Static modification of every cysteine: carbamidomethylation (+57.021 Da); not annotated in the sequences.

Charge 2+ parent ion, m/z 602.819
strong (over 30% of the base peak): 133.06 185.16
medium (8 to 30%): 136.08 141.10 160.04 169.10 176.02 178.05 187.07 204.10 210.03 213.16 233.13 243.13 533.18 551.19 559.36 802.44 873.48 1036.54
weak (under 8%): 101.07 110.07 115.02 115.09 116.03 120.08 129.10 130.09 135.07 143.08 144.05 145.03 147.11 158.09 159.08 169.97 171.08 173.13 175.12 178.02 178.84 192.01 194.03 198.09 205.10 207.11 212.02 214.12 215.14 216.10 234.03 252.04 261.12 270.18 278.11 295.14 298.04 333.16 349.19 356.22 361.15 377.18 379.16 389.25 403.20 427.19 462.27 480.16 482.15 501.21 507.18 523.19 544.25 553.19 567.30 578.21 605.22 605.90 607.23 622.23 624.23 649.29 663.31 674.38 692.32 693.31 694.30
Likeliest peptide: APYAQDGLTLR
Posterior probability: 99%
PTMs: none | Intensity explained: 22% | Cleavages seen: 8 of 10 | Neutral mass: 1203.623 Da | Residues whose order the peaks leave open: G7-L8, T9-L10
Ions assigned: Y immonium 136.08; y8+ 873.48; y9+ 1036.54; a2+ 141.10; b2+ 169.10; y5+ 559.36; y7+ 802.44; y6+ 674.38; Q immonium 101.07; y10++ 567.30; y1+ 175.12; b4+ 403.20; y3+ 389.25; y1-NH3+ 158.09

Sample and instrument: For digestion, trypsin was used. Instrument | Orbitrap Fusion. These are deconvoluted peaks, so an ion of higher charge, the precursor included, can appear at its 1+ m/z.